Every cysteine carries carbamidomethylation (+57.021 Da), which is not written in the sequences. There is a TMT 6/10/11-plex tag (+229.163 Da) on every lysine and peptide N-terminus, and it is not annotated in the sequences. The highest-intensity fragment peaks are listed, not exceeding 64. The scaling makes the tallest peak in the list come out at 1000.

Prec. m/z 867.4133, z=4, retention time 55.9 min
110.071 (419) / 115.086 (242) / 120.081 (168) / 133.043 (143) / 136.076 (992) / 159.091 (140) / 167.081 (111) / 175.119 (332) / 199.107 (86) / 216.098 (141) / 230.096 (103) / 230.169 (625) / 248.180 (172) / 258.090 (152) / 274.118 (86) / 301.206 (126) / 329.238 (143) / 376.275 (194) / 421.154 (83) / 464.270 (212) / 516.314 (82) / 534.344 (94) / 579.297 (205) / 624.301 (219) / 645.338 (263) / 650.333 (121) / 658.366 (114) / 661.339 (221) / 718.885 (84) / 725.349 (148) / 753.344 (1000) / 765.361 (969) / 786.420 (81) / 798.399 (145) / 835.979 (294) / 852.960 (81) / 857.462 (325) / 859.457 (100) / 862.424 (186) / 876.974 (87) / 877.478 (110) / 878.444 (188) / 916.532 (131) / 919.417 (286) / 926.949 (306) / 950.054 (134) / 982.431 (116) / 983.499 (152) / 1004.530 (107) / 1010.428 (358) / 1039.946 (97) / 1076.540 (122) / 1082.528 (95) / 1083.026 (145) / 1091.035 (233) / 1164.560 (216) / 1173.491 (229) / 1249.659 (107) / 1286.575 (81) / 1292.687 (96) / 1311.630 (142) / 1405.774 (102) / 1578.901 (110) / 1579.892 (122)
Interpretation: AYCEPCYINTLEQCSVCSKPIMER - 99%
Monoisotopic mass: 3465.6265 Da
Mass error: -0.7 ppm
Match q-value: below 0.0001
Protein: Lipoma-preferred partner homolog (Lpp, Q8BFW7)
Residues: 464-487
Observed mass: 3465.624 Da
Order not fixed by the main ion series: P5-C6, N9-T10, C14-V16, C17-K19, P20-E23
Annotated peaks: y(1) at 175.119 | y(5) at 645.338 | y(8) at 1249.659 | y(11)++ at 798.399 | y(12)++ at 862.424 | y(13)++ at 926.949 | y(14)++ at 983.499 | y(16)++ at 1091.035 | b(1) at 301.206 | b(2) at 464.270 | b(3) at 624.301 | b(4) at 753.344 | b(6) at 1010.428 | b(7) at 1173.491 | b(8) at 1286.575 | y(16)-NH3++ at 1082.528 | a(4) at 725.349 | a(6) at 982.431 | int(PCY) at 421.154 | immonium C(cam) at 133.043 | immonium Y at 136.076 | tag ion at 230.169 | y(16)-NH3++ isotope at 1083.026

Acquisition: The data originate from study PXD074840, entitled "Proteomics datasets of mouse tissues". The sample was taken from Mus musculus. The sample: strain: C57BL/6N; sex: male and female mixed in TMT set. Enzymatic digestion was performed using trypsin. Spectra were recorded on Orbitrap Exploris 240 using HCD fragmentation.